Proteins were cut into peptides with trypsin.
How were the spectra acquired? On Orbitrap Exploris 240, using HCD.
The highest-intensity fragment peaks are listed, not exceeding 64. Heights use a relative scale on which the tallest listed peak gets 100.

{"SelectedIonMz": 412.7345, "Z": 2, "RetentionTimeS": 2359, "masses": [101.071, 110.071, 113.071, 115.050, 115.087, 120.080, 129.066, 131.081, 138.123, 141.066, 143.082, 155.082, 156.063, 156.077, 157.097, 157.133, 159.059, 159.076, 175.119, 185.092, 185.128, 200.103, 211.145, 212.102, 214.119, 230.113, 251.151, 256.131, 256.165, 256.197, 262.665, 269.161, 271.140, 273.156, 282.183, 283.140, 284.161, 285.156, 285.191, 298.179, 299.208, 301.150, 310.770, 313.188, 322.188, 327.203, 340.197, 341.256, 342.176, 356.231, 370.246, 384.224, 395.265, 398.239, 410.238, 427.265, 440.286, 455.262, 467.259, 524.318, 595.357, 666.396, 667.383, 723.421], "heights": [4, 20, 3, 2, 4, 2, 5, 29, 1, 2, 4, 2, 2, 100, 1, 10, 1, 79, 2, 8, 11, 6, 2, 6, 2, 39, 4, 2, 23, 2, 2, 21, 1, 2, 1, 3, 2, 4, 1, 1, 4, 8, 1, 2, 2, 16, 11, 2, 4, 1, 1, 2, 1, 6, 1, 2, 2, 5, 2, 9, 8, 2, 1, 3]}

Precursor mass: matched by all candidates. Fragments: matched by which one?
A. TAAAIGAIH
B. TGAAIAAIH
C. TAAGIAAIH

Candidate B.

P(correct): 0.99
Fragment matches: [(101.071, "GA-CO internal"), (110.071, "imm(H)"), (115.087, "AA-CO internal"), (129.066, "GA internal"), (131.081, "a2+"), (141.066, "b2-H2O+"), (143.082, "AA internal"), (156.077, "y1+"), (157.133, "AI-CO internal"), (159.076, "b2+"), (185.128, "AI internal"), (200.103, "GAA internal"), (212.102, "b3-H2O+"), (230.113, "b3+"), (251.151, "y2-H2O+"), (256.165, "AAI internal"), (262.665, "y5++"), (269.161, "y2+"), (273.156, "a4+"), (283.140, "b4-H2O+"), (298.179, "y6++"), (301.150, "b4+"), (313.188, "GAAI internal"), (322.188, "y3-H2O+"), (327.203, "AAIA internal"), (340.197, "y3+"), (467.259, "b6-H2O+"), (524.318, "y5+"), (595.357, "y6+"), (666.396, "y7+"), (723.421, "y8+")]